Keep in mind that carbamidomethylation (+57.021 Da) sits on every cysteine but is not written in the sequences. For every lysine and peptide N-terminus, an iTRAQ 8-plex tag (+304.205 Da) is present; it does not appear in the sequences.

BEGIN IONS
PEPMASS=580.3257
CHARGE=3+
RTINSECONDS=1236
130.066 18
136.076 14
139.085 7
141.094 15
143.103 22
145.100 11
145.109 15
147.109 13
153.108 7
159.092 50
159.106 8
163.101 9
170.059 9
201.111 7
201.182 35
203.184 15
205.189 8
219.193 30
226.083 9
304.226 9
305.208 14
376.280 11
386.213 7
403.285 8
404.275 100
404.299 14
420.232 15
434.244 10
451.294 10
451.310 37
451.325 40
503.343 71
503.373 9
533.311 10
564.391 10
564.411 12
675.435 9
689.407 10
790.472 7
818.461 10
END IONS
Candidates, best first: {"VVWENNELK": 0.99}
Chemical formula: C65[13C]14H127N19[15N]2O22; Theoretical neutral mass: 1737.9875 Da; Error: -18.5 ppm; Share of listed intensity explained: 46%; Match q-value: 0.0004
Peak identities: 404.275 [b1+]; 503.343 [b2+]; 159.092 [immonium W]; 451.325 [y1+]; 305.208 [whole tag]; 564.411 [y2+]; 376.280 [a1+]; 689.407 [b3+]; 818.461 [b4+]; 675.435 [y3-H2O+]; 790.472 [y4-NH3+]

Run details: Species of origin: Arachis hypogaea. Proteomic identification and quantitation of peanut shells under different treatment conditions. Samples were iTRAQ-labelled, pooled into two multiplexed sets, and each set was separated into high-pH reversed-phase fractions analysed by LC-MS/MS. Experimental condition: run type: fraction series; material: shell; extract: high-pH reversed-phase peptide fraction; itraq channels: mixed treatment conditions. Digested with trypsin. Instrument | TripleTOF 5600.